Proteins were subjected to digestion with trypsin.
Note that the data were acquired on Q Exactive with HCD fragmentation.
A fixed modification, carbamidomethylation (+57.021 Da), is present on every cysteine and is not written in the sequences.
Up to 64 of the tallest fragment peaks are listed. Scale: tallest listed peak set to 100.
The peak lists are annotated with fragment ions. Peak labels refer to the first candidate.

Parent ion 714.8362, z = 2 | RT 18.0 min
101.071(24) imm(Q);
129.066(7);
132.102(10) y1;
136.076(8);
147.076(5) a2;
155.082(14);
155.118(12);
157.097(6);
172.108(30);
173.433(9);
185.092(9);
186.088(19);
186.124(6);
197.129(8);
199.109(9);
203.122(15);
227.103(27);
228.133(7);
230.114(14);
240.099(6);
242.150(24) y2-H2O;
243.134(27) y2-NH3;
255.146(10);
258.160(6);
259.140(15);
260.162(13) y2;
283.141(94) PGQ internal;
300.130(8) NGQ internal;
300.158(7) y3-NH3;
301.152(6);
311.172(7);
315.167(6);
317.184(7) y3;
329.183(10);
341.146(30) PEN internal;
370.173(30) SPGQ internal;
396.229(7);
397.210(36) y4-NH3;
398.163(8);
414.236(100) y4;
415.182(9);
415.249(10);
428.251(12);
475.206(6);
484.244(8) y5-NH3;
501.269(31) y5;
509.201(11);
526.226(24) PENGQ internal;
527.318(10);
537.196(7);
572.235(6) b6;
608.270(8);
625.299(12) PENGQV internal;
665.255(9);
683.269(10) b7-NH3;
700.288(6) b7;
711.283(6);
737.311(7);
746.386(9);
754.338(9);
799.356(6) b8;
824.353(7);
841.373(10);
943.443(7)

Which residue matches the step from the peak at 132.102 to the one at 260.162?
The two peaks differ by 128.060; this matches glutamine (Q), residue mass 128.059.

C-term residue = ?
Leucine or isoleucine, i.e. L/I.

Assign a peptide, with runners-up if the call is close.
1. SSPENGQVESPGQI (99%)